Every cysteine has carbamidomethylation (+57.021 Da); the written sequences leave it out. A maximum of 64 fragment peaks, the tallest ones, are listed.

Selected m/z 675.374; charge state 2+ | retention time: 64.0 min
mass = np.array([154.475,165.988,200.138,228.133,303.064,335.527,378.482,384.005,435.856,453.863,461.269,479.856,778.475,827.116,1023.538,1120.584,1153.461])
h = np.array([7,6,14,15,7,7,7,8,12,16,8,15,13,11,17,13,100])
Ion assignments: 461.269: y4; 1023.538: y9; 228.133: b2 +NL; 200.138: a2
Peptide matches:
1. NLVSQYLALNSK (good)
Elemental formula: C60H100N16O19
Calculated mass: 1348.7351 Da
Bond coverage: 3 of 11
Stretches of unproven order: N1-L2, S4-A8, L9-K12

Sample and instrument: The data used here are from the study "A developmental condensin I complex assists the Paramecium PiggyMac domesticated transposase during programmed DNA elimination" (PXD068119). The sample comes from Paramecium tetraurelia. Proteins were subjected to digestion with trypsin. The mass spectrometer was timsTOF Pro 2.